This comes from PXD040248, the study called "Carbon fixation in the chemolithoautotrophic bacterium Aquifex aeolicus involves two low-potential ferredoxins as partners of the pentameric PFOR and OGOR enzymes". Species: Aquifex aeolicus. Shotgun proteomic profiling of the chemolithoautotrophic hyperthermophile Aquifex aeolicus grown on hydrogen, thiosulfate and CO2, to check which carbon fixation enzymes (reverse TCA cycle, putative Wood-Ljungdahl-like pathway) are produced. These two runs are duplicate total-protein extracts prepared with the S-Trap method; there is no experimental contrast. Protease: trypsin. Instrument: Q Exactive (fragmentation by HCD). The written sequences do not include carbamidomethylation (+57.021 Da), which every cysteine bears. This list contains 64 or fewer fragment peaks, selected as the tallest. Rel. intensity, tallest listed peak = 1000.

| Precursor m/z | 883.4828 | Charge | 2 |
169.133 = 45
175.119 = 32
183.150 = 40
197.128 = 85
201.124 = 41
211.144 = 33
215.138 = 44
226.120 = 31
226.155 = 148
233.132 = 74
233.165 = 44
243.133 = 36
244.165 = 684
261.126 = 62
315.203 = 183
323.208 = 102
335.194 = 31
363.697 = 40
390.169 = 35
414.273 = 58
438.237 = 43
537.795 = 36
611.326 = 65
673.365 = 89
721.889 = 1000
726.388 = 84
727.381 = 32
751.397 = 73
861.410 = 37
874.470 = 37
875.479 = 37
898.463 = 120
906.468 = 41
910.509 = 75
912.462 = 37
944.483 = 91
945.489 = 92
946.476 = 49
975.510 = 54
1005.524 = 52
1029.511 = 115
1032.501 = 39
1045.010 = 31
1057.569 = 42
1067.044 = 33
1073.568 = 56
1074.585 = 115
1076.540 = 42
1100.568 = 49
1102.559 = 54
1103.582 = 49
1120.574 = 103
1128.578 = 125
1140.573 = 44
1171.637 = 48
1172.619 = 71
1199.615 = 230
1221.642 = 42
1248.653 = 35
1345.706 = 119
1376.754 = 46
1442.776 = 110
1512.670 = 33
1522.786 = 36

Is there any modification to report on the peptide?
Reportable modification: yes; cyclisation to pyroglutamate on the N-terminus.

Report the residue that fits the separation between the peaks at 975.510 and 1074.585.
A gap of 99.075 fits valine (V), residue mass 99.068.

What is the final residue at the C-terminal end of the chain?
Lysine (K).

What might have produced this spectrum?
1) [-17.0265]-QIVPPKDVDVFMVAPK (0.99)

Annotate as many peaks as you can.
y2 = 244.165, y3 = 315.203, y4 = 414.273, y8 = 906.468, y9 = 1005.524, y10 = 1120.574, y11 = 1248.653, y12 = 1345.706, y12^2+ = 673.365, y13 = 1442.776, y13^2+ = 721.889, b9 = 975.510, b10 = 1074.585, b10^2+ = 537.795, b11 = 1221.642, b11^2+ = 611.326, b13^2+ = 726.388, b14 = 1522.786, y2-H2O = 226.155, y10-H2O = 1102.559, b10-NH3 = 1057.569, a2 = 197.128, prec-H2O^2+ = 874.470, internal-PPK = 323.208, internal-PPKD = 438.237

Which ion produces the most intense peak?
Identity of m/z 721.889: y13^2+ - the last 13 residues (PPKDVDVFMVAPK), charge 2+.

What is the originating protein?
Ketol-acid reductoisomerase (NADP(+)) (ilvC, O67289), residues 116 to 131.

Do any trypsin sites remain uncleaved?
It contains 1, located after K6.

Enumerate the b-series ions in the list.
b9, b10, b11, b13 and b14.